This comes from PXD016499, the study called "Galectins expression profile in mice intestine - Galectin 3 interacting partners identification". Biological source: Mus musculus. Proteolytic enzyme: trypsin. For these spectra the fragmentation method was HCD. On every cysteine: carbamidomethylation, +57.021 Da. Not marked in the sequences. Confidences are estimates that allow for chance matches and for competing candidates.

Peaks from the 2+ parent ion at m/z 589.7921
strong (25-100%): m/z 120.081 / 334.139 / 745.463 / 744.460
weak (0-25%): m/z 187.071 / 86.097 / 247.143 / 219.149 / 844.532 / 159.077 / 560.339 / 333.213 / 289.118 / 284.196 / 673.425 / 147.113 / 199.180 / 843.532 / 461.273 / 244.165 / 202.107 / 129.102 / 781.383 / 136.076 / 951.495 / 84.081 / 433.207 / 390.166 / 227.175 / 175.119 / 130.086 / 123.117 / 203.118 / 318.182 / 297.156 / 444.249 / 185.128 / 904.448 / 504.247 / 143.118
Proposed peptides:
1) (+26)-TFDAIVM(ox)DPK (uncertain)
Precursor neutral mass: 1177.570 Da
Peak labels:
mz,ion
84.081,immonium K-NH3
86.097,immonium L/I
120.081,immonium F
129.102,y1-H2O
130.086,y1-NH3
147.113,y1
244.165,y2
247.143,a2
284.196,int AIV
334.139,int FDA
390.166,b3
904.448,y8